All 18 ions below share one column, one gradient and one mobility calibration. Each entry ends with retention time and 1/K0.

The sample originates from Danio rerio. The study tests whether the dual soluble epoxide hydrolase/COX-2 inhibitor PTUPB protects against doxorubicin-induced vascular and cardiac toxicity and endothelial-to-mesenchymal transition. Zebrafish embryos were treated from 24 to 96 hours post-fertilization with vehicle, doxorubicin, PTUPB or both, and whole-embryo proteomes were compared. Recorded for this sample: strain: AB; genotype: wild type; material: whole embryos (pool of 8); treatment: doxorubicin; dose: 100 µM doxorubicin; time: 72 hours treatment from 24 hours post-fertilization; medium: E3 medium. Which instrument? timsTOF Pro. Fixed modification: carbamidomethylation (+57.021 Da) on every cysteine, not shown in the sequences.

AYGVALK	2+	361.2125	27.6	0.711
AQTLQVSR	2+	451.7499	22.4	0.784
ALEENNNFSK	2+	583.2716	23.2	0.865
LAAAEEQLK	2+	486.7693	24.7	0.802
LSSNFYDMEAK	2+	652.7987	63.0	0.909
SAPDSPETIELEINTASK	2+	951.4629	64.2	1.092
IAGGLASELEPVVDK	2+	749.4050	67.1	0.980
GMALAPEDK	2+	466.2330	26.2	0.789
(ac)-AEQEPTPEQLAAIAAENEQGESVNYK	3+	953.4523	53.8	1.106
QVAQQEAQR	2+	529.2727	15.4	0.816
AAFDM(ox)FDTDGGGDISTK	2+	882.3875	59.0	1.050
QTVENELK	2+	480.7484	22.9	0.811
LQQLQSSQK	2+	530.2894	20.0	0.824
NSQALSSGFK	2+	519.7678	25.5	0.803
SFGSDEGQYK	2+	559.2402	22.8	0.818
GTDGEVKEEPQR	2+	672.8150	18.0	0.928
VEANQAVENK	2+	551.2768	18.5	0.838
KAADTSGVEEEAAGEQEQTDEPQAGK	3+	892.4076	60.7	0.925